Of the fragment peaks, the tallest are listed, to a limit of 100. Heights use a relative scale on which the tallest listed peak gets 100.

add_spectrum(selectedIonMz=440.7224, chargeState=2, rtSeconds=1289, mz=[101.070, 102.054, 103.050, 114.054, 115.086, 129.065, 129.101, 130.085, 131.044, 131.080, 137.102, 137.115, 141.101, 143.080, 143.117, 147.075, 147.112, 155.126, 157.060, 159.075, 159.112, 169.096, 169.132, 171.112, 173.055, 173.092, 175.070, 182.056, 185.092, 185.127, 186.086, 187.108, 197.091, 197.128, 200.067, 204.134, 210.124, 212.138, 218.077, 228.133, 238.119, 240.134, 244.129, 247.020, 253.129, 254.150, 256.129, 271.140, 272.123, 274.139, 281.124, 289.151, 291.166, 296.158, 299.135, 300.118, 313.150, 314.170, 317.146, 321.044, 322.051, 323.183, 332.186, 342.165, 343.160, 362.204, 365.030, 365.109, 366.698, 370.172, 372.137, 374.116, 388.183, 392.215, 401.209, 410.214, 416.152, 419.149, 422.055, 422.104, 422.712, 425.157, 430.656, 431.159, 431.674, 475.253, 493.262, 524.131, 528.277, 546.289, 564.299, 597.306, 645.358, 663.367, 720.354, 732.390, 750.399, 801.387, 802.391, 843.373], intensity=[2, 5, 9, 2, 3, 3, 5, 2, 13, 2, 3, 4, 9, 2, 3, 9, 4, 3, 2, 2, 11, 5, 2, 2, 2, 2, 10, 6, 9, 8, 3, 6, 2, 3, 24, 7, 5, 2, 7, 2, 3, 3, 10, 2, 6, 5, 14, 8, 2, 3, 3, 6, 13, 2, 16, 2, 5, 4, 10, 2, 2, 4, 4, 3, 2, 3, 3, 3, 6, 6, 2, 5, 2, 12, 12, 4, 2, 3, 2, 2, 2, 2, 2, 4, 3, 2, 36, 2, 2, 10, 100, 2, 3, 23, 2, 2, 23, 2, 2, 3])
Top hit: (carb)-SSVATTSGK
Est. probability: 99%
Modifications: carbamylation on the N-terminus
Chemical formula: C34H61N11O16
Mass error: +0.5 ppm
Intensity explained: 58%
Backbone bonds with an ion: 8 of 8
Taxon: Homo sapiens
Order not fixed by the main ion series: none
Peak annotations: [(103.050, "a(1)"), (129.101, "y(1)-H2O"), (130.085, "y(1)-NH3"), (131.044, "b(1)"), (143.117, "VA-CO internal"), (147.112, "y(1)"), (171.112, "VA internal"), (173.092, "AT internal"), (187.108, "y(2)-NH3"), (200.067, "b(2)-H2O"), (204.134, "y(2)"), (218.077, "b(2)"), (274.139, "y(3)-NH3"), (289.151, "a(3)"), (291.166, "y(3)"), (299.135, "b(3)-H2O"), (317.146, "b(3)"), (323.183, "y(7)-H2O²⁺"), (332.186, "y(7)²⁺"), (366.698, "y(8)-H2O²⁺"), (370.172, "b(4)-H2O"), (388.183, "b(4)"), (392.215, "y(4)"), (475.253, "y(5)-H2O"), (493.262, "y(5)"), (546.289, "y(6)-H2O"), (564.299, "y(6)"), (645.358, "y(7)-H2O"), (663.367, "y(7)"), (732.390, "y(8)-H2O"), (750.399, "y(8)")]

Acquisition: This sample is of Homo sapiens origin. Enzyme used for proteolysis: trypsin. Fragmentation mode: HCD.